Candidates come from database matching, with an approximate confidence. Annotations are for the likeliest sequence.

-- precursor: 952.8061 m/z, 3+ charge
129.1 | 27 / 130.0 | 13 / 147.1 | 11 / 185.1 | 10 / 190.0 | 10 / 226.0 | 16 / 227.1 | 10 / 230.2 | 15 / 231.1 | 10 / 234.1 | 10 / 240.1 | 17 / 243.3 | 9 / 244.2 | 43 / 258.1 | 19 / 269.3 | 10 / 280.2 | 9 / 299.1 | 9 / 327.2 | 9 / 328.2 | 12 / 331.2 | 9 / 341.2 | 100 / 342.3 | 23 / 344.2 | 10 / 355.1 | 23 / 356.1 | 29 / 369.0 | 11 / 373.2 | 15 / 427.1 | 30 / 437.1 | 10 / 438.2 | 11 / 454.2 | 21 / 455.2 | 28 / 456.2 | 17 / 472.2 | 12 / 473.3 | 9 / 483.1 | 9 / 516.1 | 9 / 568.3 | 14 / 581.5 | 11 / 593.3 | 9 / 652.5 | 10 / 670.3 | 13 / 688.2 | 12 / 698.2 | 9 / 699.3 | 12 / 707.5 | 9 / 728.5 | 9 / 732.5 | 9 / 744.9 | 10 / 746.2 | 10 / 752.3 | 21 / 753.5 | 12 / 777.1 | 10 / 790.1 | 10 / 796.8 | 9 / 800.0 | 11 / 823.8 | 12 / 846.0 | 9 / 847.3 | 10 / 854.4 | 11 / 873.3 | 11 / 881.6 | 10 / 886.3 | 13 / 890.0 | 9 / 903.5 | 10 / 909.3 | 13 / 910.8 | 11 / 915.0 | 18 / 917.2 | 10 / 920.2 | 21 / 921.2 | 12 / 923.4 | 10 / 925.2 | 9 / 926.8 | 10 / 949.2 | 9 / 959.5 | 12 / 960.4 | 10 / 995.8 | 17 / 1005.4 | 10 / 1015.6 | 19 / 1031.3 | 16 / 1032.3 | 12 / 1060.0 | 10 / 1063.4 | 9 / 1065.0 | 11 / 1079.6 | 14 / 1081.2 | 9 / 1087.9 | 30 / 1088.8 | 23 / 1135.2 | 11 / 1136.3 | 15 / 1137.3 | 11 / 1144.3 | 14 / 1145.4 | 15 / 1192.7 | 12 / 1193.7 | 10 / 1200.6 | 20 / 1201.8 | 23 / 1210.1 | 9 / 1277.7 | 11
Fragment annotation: [(147.1, "y1"), (244.2, "y2"), (341.2, "y3"), (455.2, "y4"), (568.3, "y5"), (258.1, "b2"), (373.2, "b3"), (472.2, "b4"), (129.1, "y1-H2O"), (438.2, "y4-NH3"), (240.1, "b2-H2O"), (355.1, "b3-H2O"), (356.1, "b3-NH3"), (454.2, "b4-H2O"), (920.2, "p-H3PO4 3+")]
Candidate: QEDVIGSSKDDNVRPSPIS(+79.97)PSINPPK
Match probability: 0.75
Other contenders: QEDVIGSSKDDNVRPS(+79.97)PISPSINPPK, probability 0.10; QEDVIGSS(+79.97)KDDNVRPSPISPSINPPK, probability 0.10
Localization is not certain.
Protein's organism: Saccharomyces cerevisiae

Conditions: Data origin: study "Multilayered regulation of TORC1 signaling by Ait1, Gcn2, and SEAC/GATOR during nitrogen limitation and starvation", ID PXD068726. The sample was obtained from Saccharomyces cerevisiae. The study examines how the TORC1 regulators Ait1, Gcn2 and SEAC/GATOR tune TORC1 signalling in budding yeast as cells shift from glutamine to proline medium and then to complete nitrogen starvation. Phosphoproteomics, with total protein measured from the enrichment flow-through, is compared across mutant strains and nitrogen conditions. Digestion of the proteins employed trypsin. For these measurements the instrument was Orbitrap Fusion Lumos. Fragment m/z values are accurate only to about 0.5.